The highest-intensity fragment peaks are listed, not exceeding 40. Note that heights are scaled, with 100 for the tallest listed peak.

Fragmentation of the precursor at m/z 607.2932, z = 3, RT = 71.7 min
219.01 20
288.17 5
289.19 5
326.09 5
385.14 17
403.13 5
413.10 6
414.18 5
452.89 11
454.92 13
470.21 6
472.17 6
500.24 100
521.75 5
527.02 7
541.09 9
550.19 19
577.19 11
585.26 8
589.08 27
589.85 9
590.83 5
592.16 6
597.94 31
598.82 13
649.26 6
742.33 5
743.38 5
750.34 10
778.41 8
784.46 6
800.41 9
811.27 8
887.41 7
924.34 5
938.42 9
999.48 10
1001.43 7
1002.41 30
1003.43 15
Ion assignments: 288.17 = y(2); 385.14 = y(3)-H2O; 403.13 = y(3); 470.21 = b(9)-H2O 2+; 550.19 = y(4); 577.19 = b(5); 649.26 = y(5); 750.34 = y(6); 778.41 = y(14) 2+
Proposed peptides:
#1 TM[+31.9898]NTPHGDAITVFDLR [40%]
Neutral mass: 1818.858 Da

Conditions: Origin (species): Escherichia coli. Protease: trypsin. The spectra were recorded with CID fragmentation. Fragment masses are of low resolution, good to about 0.5 m/z.